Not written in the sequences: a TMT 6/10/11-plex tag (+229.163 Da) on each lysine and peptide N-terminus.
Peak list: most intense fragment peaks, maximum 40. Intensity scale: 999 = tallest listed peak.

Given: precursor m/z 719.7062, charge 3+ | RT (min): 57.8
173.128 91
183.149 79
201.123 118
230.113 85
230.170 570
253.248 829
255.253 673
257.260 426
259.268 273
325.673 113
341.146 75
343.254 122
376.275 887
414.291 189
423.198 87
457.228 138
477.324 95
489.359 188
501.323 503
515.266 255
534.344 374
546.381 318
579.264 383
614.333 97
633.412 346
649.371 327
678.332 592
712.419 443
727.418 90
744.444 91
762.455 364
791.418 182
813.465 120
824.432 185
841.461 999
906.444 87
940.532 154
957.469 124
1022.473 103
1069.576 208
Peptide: SM[+15.9949]DVLDDSSSLESGIK
ID confidence: 0.99
Formula: C84[13C]8H155N19[15N]2O35S
Precursor mass error: +2.0 ppm
Intensity explained: 40%
Cleavages seen: 9 of 15
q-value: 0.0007
Protein match: Uncharacterized protein (KIW84_032929, A0A9D4XYV0)
Taxon: Pisum sativum
Order not fixed by the main ion series: S1-D3, D7-L11
Peaks accounted for:
ion	m/z
y1	376.275
y2	489.359
y3	546.381
y4	633.412
y5	762.455
b3	579.264
b4	678.332
b5	791.418
b6	906.444
y5-H2O	744.444
b3-CH4SO	515.266
b4-CH4SO	614.333
b5-CH4SO	727.418
b7-CH4SO	957.469
cleaved tag	230.170

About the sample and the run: organism=Lathyrus oleraceus subsp. oleraceus. The sample: material: seed protein isolate. Protease used: trypsin. Spectra from Q Exactive.